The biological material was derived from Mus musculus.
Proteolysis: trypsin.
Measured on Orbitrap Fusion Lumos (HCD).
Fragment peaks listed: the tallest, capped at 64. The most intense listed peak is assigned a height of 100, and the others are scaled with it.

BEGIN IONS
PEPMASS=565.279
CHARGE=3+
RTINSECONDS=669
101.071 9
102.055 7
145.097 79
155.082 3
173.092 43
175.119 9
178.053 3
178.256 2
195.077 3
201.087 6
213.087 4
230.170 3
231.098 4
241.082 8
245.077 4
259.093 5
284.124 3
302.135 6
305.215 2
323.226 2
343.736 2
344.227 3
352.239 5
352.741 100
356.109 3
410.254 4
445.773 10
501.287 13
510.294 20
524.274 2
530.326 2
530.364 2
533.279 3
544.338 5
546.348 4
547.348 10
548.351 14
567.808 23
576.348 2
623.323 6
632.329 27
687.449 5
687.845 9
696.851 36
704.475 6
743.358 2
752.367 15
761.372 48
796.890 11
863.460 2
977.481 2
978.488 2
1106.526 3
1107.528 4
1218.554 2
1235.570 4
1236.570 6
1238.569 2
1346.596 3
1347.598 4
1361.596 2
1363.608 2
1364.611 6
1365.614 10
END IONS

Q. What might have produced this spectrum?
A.
* TAEEEDEADPK[+304.2071]R (confidence 0.99)

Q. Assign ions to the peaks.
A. y1 = 175.119; y3 = 704.475; y3 2+ = 352.741; y4 2+ = 410.254; y5 2+ = 445.773; y6 2+ = 510.294; y7 2+ = 567.808; y8 2+ = 632.329; y9 2+ = 696.851; y10 2+ = 761.372; y11 2+ = 796.890; b2 = 173.092; b3 = 302.135; y3-NH3 = 687.449; y3-NH3 2+ = 344.227; y6-H2O 2+ = 501.287; y8-H2O 2+ = 623.323; y9-H2O 2+ = 687.845; y10-H2O 2+ = 752.367; b2-H2O = 155.082; b3-H2O = 284.124; a2 = 145.097; internal AE = 201.087; internal DP = 213.087; internal EE-CO = 231.098; internal EE-H2O = 241.082; internal ED = 245.077; internal EE = 259.093; internal PK[+304.2071] = 530.364; imm E = 102.055; cleaved tag = 305.215

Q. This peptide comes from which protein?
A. Parathymosin (Ptms, Q9D0J8), residues 81 to 92.

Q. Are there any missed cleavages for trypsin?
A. 1, after K11.

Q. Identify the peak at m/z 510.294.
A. It is y6 2+ at m/z 510.294: the last 6 residues (EADPKR), charge 2+.

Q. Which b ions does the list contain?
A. b2 and b3.